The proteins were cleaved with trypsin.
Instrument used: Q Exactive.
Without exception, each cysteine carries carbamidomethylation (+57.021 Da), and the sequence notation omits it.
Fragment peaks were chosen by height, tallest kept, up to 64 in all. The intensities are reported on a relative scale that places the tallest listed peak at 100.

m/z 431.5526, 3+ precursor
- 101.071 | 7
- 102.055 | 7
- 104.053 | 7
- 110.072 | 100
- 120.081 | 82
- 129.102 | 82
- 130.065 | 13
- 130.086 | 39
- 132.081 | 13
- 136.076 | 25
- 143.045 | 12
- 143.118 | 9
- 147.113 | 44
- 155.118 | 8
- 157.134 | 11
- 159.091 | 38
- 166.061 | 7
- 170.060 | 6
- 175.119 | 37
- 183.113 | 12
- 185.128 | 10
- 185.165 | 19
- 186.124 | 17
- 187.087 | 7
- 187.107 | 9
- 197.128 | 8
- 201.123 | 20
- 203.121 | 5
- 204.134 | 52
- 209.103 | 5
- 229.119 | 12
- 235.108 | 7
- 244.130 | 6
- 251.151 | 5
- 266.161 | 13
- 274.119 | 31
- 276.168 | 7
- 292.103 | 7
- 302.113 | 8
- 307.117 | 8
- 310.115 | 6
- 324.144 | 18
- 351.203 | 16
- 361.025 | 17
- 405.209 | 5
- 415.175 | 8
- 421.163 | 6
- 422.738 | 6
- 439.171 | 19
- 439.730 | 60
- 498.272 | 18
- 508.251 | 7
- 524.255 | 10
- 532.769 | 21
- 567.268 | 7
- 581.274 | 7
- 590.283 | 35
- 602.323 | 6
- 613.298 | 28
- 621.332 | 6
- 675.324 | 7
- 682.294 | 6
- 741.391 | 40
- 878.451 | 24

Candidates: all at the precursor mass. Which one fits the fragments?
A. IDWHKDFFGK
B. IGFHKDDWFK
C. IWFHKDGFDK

It is A, IDWHKDFFGK.

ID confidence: 0.99
Ion assignments:
110.072: immonium H
120.081: immonium F
129.102: y1-H2O+
130.086: y1-NH3+
147.113: y1+
159.091: immonium W
186.124: y2-H2O+
187.107: y2-NH3+
201.123: a2+
204.134: y2+
229.119: b2+
244.130: internal KD
266.161: internal HK
274.119: internal DW-CO
302.113: internal DW
324.144: internal WH
351.203: y3+
439.171: internal DWH
439.730: y7++
498.272: y4+
524.255: y8-NH3++
532.769: y8++
567.268: internal DWHK
581.274: y9-H2O++
590.283: y9++
613.298: y5+
741.391: y6+
878.451: y7+